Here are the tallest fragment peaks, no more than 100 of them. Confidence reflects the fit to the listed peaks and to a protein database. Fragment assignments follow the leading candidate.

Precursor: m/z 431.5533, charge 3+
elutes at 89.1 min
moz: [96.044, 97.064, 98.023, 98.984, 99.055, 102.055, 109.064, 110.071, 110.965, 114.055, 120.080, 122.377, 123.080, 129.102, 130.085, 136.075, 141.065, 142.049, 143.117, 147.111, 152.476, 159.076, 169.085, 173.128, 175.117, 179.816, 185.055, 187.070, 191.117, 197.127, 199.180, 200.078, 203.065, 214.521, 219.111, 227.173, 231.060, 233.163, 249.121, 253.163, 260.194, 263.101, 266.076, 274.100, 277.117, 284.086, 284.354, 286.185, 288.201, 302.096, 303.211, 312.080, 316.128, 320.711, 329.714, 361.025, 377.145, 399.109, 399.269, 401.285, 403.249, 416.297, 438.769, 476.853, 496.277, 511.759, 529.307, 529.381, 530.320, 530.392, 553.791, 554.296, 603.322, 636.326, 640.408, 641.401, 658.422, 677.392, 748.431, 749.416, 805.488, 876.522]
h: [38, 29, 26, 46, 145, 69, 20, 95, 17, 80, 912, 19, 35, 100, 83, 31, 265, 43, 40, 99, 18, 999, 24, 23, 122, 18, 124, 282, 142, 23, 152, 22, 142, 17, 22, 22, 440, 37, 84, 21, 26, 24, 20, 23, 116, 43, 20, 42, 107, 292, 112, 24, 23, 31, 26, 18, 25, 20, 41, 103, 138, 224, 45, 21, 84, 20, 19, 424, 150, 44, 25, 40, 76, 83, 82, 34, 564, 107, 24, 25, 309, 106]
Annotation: 102.055 (Imm-E) | 120.080 (Imm-F) | 129.102 (y1-H2O) | 130.085 (y1-NH3) | 147.111 (y1) | 159.076 (a2) | 187.070 (b2) | 191.117 (int. AF-CO) | 199.180 (int. LI-CO) | 203.065 (int. DD-CO) | 219.111 (int. AF) | 227.173 (int. LI) | 231.060 (int. DD) | 249.121 (int. FE-CO) | 274.100 (a3) | 277.117 (int. FE) | 284.086 (b3-H2O) | 286.185 (y2-NH3) | 302.096 (b3) | 303.211 (y2) | 320.711 (y5-H2O++) | 329.714 (y5++) | 399.109 (b4-H2O) | 399.269 (y3-NH3) | 403.249 (y6++) | 416.297 (y3) | 438.769 (y7++) | 496.277 (y8++) | 529.381 (y4) | 553.791 (y9++) | 640.408 (y5-H2O) | 641.401 (y5-NH3) | 658.422 (y5) | 805.488 (y6) | 876.522 (y7)
Best hit: DADDAFELIRK
Confidence in the match: 0.99
Formula: C56H89N15O20 | Calculated monoisotopic mass: 1291.6408 Da | Share of listed intensity explained: 73% | Backbone bonds with an ion: 9 of 10 | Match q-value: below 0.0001 | Protein: BPHL (MEDL_25246, A0A8S3RQD6) | Taxon: Mytilus edulis | Residues whose order the peaks leave open: D1-A2

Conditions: Species sampled: Mytilus edulis. Experimental condition: material: digestive gland mitochondria; extract: phosphoprotein enrichment; treatment: hypoxia-reoxygenation (10 min anoxia, 15 min reoxygenation). Digested with trypsin. Data were collected on Q Exactive.